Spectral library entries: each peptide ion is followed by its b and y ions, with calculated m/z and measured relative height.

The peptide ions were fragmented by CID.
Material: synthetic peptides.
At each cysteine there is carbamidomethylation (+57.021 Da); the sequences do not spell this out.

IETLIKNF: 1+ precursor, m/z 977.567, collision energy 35
#1 280.129|3 <y2>
#2 344.182|17 <b3>
#3 408.224|44 <y3>
#4 457.266|46 <b4>
#5 521.308|24 <y4>
#6 570.350|65 <b5>
#7 634.392|6 <y5>
#8 698.445|13 <b6>
#9 735.440|40 <y6>
#10 812.488|100 <b7>
#11 864.483|2 <y7>

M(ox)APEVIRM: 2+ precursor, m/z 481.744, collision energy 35
#1 150.058|2 <y1>
#2 219.080|30 <b2>
#3 306.159|10 <y2>
#4 316.133|1 <b3>
#5 324.181|1 <y5²⁺>
#6 372.707|51 <y6²⁺>
#7 407.218|12 <b7²⁺>
#8 408.226|7 <y7²⁺>
#9 419.243|10 <y3>
#10 445.175|3 <b4>
#11 518.312|5 <y4>
#12 544.244|5 <b5>
#13 647.354|3 <y5>
#14 657.328|6 <b6>
#15 744.407|100 <y6>
#16 813.429|3 <b7>
#17 815.444|2 <y7>

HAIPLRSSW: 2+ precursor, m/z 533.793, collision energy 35
#1 205.097|2 <y1>
#2 209.103|41 <b2>
#3 210.124|3 <b4²⁺>
#4 268.135|1 <y4²⁺>
#5 292.129|1 <y2>
#6 322.187|27 <b3>
#7 344.716|1 <b6²⁺>
#8 373.203|2 <y6²⁺>
#9 379.161|1 <y3>
#10 388.232|1 <b7²⁺>
#11 419.240|1 <b4>
#12 429.745|1 <y7²⁺>
#13 431.748|5 <b8²⁺>
#14 465.264|1 <y8²⁺>
#15 648.346|1 <y5>
#16 688.425|1 <b6>
#17 745.399|100 <y6>
#18 775.457|1 <b7>
#19 858.483|41 <y7>
#20 862.489|2 <b8>
#21 929.520|14 <y8>

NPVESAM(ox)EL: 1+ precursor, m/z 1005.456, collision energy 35
#1 311.171|3 <b3>
#2 408.180|5 <y3>
#3 440.214|21 <b4>
#4 479.217|2 <y4>
#5 527.246|11 <b5>
#6 566.249|13 <y5>
#7 598.283|18 <b6>
#8 695.292|24 <y6>
#9 745.319|36 <b7>
#10 794.360|11 <y7>
#11 874.361|100 <b8>
#12 891.413|34 <y8>

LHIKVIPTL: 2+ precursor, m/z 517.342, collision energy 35
#1 233.150|7 <y2>
#2 251.150|59 <b2>
#3 296.202|1 <b5²⁺>
#4 330.202|75 <y3>
#5 335.729|1 <y6²⁺>
#6 352.745|1 <b6²⁺>
#7 364.234|20 <b3>
#8 392.271|1 <y7²⁺>
#9 401.271|14 <b7²⁺>
#10 443.286|34 <y4>
#11 451.795|80 <b8²⁺>
#12 460.800|54 <y8²⁺>
#13 492.329|2 <b4>
#14 542.355|1 <y5>
#15 591.398|11 <b5>
#16 670.450|19 <y6>
#17 704.482|100 <b6>
#18 783.534|76 <y7>
#19 801.535|3 <b7>
#20 902.582|6 <b8>
#21 920.593|2 <y8>

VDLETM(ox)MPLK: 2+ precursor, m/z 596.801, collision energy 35
#1 215.103|18 <b2>
#2 260.197|16 <y2>
#3 318.166|3 <y5²⁺>
#4 328.187|20 <b3>
#5 357.250|29 <y3>
#6 433.212|10 <y7²⁺>
#7 457.229|34 <b4>
#8 488.290|49 <y4>
#9 489.754|91 <y8²⁺>
#10 547.267|14 <y9²⁺>
#11 558.277|12 <b5>
#12 635.326|26 <y5>
#13 705.312|18 <b6>
#14 736.373|100 <y6>
#15 836.353|23 <b7>
#16 865.416|68 <y7>
#17 933.406|10 <b8>
#18 978.500|49 <y8>
#19 1046.490|21 <b9>
#20 1093.527|8 <y9>

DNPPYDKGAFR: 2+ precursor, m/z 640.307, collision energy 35
#1 230.077|2 <b2>
#2 322.187|1 <y2>
#3 327.130|1 <b3>
#4 393.224|1 <y3>
#5 424.183|1 <b4>
#6 428.719|1 <y7²⁺>
#7 444.198|1 <b8²⁺>
#8 450.246|3 <y4>
#9 477.246|4 <y8²⁺>
#10 525.772|100 <y9²⁺>
#11 553.251|1 <b10²⁺>
#12 578.341|8 <y5>
#13 582.793|49 <y10²⁺>
#14 587.246|1 <b5>
#15 693.368|1 <y6>
#16 702.273|2 <b6>
#17 830.368|1 <b7>
#18 856.431|1 <y7>
#19 887.389|1 <b8>
#20 953.484|10 <y8>
#21 958.427|1 <b9>
#22 1050.537|3 <y9>
#23 1105.495|1 <b10>

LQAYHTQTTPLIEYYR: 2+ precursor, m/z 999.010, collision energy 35
#1 313.187|4 <b3>
#2 338.182|2 <y2>
#3 472.235|1 <b8²⁺>
#4 476.250|2 <b4>
#5 501.246|17 <y3>
#6 571.285|1 <b10²⁺>
#7 578.306|1 <y9²⁺>
#8 613.309|24 <b5>
#9 627.828|1 <b11²⁺>
#10 630.288|28 <y4>
#11 642.335|1 <y10²⁺>
#12 692.859|1 <y11²⁺>
#13 714.357|18 <b6>
#14 743.372|14 <y5>
#15 748.891|1 <b13²⁺>
#16 761.388|36 <y12²⁺>
#17 830.422|1 <b14²⁺>
#18 842.416|33 <b7>
#19 842.920|33 <y13²⁺>
#20 856.456|4 <y6>
#21 878.439|40 <y14²⁺>
#22 911.954|1 <b15²⁺>
#23 942.468|3 <y15²⁺>
#24 943.463|17 <b8>
#25 953.509|96 <y7>
#26 1044.511|24 <b9>
#27 1054.557|43 <y8>
#28 1141.564|1 <b10>
#29 1155.604|62 <y9>
#30 1254.648|12 <b11>
#31 1283.663|59 <y10>
#32 1367.732|26 <b12>
#33 1384.711|100 <y11>
#34 1496.774|16 <b13>
#35 1521.770|40 <y12>
#36 1659.838|5 <b14>
#37 1684.833|5 <y13>
#38 1755.870|7 <y14>
#39 1822.901|8 <b15>

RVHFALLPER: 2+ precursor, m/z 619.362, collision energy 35
#1 175.119|16 <y1>
#2 256.177|2 <b2>
#3 304.162|27 <y2>
#4 306.174|6 <b5²⁺>
#5 314.195|7 <y5²⁺>
#6 393.236|5 <b3>
#7 401.214|25 <y3>
#8 419.258|10 <b7²⁺>
#9 423.248|3 <y7²⁺>
#10 467.785|5 <b8²⁺>
#11 491.777|15 <y8²⁺>
#12 514.298|31 <y4>
#13 532.306|35 <b9²⁺>
#14 540.304|19 <b4>
#15 541.311|7 <y9²⁺>
#16 627.382|13 <y5>
#17 698.420|26 <y6>
#18 724.425|22 <b6>
#19 837.509|83 <b7>
#20 845.488|22 <y7>
#21 934.562|5 <b8>
#22 982.547|25 <y8>
#23 1063.605|100 <b9>
#24 1081.615|39 <y9>

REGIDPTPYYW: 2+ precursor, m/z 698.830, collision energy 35
#1 205.097|5 <y1>
#2 286.145|1 <b5²⁺>
#3 286.151|1 <b2>
#4 343.172|1 <b3>
#5 368.160|25 <y2>
#6 385.196|1 <b7²⁺>
#7 433.722|1 <b8²⁺>
#8 456.257|12 <b4>
#9 515.254|4 <b9²⁺>
#10 531.224|1 <y3>
#11 571.283|31 <b5>
#12 596.785|100 <b10²⁺>
#13 628.277|58 <y4>
#14 668.336|3 <b6>
#15 729.324|2 <y5>
#16 769.384|67 <b7>
#17 826.377|19 <y6>
#18 866.437|1 <b8>
#19 941.404|8 <y7>
#20 1029.500|33 <b9>
#21 1054.488|1 <y8>
#22 1111.510|1 <y9>
#23 1192.563|36 <b10>
#24 1240.552|1 <y10>

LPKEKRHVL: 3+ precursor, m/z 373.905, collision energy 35
#1 132.102|1 <y1>
#2 211.144|1 <b2>
#3 231.170|1 <y2>
#4 234.644|1 <b4²⁺>
#5 262.669|1 <y4²⁺>
#6 298.692|1 <b5²⁺>
#7 326.716|12 <y5²⁺>
#8 339.239|1 <b3>
#9 368.229|2 <y3>
#10 391.238|1 <y6²⁺>
#11 445.272|3 <b7²⁺>
#12 455.285|13 <y7²⁺>
#13 468.282|4 <b4>
#14 494.806|8 <b8²⁺>
#15 503.811|100 <y8²⁺>
#16 524.330|1 <y4>
#17 596.377|1 <b5>
#18 652.425|1 <y5>
#19 752.478|1 <b6>
#20 781.468|1 <y6>
#21 909.563|1 <y7>

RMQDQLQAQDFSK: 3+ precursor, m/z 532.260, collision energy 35
#1 191.110|3 <y3²⁺>
#2 234.145|7 <y2>
#3 266.121|2 <b4²⁺>
#4 288.149|10 <b2>
#5 330.150|19 <b5²⁺>
#6 348.172|16 <y6²⁺>
#7 381.213|17 <y3>
#8 386.692|60 <b6²⁺>
#9 412.201|48 <y7²⁺>
#10 416.207|16 <b3>
#11 450.721|51 <b7²⁺>
#12 468.743|43 <y8²⁺>
#13 486.240|56 <b8²⁺>
#14 496.240|50 <y4>
#15 532.772|1 <y9²⁺>
#16 550.269|17 <b9²⁺>
#17 590.286|8 <y10²⁺>
#18 607.783|13 <b10²⁺>
#19 624.299|50 <y5>
#20 654.315|12 <y11²⁺>
#21 659.293|89 <b5>
#22 681.317|23 <b11²⁺>
#23 695.336|100 <y6>
#24 719.835|8 <y12²⁺>
#25 724.833|27 <b12²⁺>
#26 772.377|31 <b6>
#27 823.394|67 <y7>
#28 900.436|9 <b7>
#29 936.479|13 <y8>
#30 971.473|1 <b8>
#31 1099.531|1 <b9>
#32 1179.564|1 <y10>